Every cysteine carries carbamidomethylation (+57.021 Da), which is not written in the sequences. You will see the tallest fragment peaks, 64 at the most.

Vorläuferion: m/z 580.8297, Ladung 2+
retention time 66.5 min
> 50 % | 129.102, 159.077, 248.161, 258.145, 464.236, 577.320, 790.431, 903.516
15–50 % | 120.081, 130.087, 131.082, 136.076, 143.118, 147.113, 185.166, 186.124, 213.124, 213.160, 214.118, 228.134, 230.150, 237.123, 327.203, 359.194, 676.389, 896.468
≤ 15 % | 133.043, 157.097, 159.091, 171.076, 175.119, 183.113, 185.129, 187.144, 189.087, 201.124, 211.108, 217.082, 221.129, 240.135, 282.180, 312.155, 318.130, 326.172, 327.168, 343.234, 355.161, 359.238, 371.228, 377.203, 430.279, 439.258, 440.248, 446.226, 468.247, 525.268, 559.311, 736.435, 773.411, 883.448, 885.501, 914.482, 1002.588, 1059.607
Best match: TGVLNVLSETK
Certainty: 0.99
PTMs: none
Elemental formula: C50H89N13O18
Precursor error: -0.0 ppm
Annotation: 129.102 [y1-H2O], 130.087 [y1-NH3], 131.082 [a2], 147.113 [y1], 157.097 [internal GV], 159.077 [b2], 183.113 [internal LS-H2O], 185.166 [internal VL-CO], 186.124 [internal NV-CO], 189.087 [internal SE-CO], 201.124 [internal LS], 213.160 [internal VL], 214.118 [internal NV], 217.082 [internal SE], 228.134 [internal LN], 230.150 [a3], 240.135 [b3-H2O], 248.161 [y2], 258.145 [b3], 318.130 [internal SET], 327.203 [internal VLN], 343.234 [a4], 359.194 [y3-H2O], 371.228 [b4], 377.203 [y3], 446.226 [y4-H2O], 464.236 [y4], 468.247 [b5-NH3], 559.311 [y5-H2O], 577.320 [y5], 676.389 [y6], 773.411 [y7-NH3], 790.431 [y7], 885.501 [y8-H2O], 896.468 [b9-NH3], 903.516 [y8], 1002.588 [y9], 1059.607 [y10]

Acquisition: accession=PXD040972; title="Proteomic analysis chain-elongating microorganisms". The sample: organism: Clostridium kluyveri-dominated enrichment culture; material: cell pellet; medium: mineral medium. Proteins were digested with trypsin. The spectra come from Q Exactive, and fragmentation was by HCD.